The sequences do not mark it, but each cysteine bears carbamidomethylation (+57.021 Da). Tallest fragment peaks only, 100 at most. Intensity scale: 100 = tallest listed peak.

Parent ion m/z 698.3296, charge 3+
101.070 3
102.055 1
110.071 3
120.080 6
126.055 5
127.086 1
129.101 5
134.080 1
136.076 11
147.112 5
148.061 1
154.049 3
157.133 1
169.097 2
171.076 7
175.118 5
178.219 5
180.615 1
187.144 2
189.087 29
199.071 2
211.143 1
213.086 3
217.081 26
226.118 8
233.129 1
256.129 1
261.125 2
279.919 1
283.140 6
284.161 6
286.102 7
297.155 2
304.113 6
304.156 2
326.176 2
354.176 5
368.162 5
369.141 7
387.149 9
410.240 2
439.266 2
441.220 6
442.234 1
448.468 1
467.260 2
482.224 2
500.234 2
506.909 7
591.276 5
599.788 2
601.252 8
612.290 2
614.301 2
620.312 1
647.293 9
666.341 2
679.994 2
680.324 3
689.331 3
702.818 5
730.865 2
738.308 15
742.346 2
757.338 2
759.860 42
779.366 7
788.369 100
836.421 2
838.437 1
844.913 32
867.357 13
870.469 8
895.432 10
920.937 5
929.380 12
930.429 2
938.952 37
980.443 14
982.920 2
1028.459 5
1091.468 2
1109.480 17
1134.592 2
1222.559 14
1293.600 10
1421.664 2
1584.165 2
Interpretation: SESTLGPQALELEHCHER, confident
PTMs: only the fixed ones | Chemical formula: C86H137N27O32S | Calculated mass: 2091.9644 Da | Error: +1.2 ppm | Residues whose order the peaks leave open: S1-E2
Matched peaks:
- 175.12: y1+
- 304.16: y2+
- 441.22: y3+
- 601.25: y4+
- 738.31: y5+
- 867.36: y6+
- 980.44: y7+
- 1109.48: y8+
- 1222.56: y9+
- 1293.60: y10+
- 647.29: y10++
- 1421.66: y11+
- 759.86: y12++
- 788.37: y13++
- 844.91: y14++
- 938.95: y16++
- 217.08: b2+
- 304.11: b3+
- 1091.47: y8-H2O+
- 702.82: y11-NH3++
- 779.37: y13-H2O++
- 930.43: y16-NH3++
- 199.07: b2-H2O+
- 286.10: b3-H2O+
- 387.15: b4-H2O+
- 500.23: b5-H2O+
- 189.09: a2+
- 226.12: PQ internal
- 283.14: GPQ internal
- 297.16: PQA internal
- 354.18: GPQA internal
- 410.24: PQAL internal
- 442.23: QALE internal
- 101.07: Imm-Q
- 102.06: Imm-E
- 110.07: Imm-H

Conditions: Conditions of this sample: run type: standard; material: synthetic tryptic peptide pool. Instrument: Orbitrap Fusion ETD (fragmentation by HCD). Material: synthetic peptides.